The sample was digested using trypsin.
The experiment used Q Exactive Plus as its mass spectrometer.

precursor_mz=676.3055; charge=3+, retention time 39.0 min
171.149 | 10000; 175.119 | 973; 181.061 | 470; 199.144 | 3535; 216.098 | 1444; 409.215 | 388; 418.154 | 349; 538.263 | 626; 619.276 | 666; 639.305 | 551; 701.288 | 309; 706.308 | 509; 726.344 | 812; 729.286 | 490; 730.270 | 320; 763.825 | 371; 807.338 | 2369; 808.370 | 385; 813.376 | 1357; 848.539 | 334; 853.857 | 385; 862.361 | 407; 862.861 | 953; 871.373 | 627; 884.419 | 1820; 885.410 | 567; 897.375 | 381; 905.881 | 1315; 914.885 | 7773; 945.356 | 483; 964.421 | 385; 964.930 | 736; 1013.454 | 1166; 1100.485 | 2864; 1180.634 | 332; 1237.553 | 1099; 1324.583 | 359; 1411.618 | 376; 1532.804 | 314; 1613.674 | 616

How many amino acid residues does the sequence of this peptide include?
It has 19 residues.

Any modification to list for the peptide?
Nope.

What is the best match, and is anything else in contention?
VVSQSDSSHSEASSTEYAR
Reliability: high

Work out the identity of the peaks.
ion	m/z
y1	175.119
y3	409.215
y4	538.263
y5	639.305
y6	726.344
y7	813.376
y8	884.419
y9	1013.454
y10	1100.485
y11	1237.553
y11^2	619.276
y12	1324.583
y13	1411.618
y13^2	706.308
y14^2	763.825
y15	1613.674
y15^2	807.338
y16^2	871.373
y17^2	914.885
y18^2	964.421
b2	199.144
y16-18^2	862.361
y16-17^2	862.861
y17-18^2	905.881
a2	171.149
SQ internal	216.098
y18^2 iso1	964.930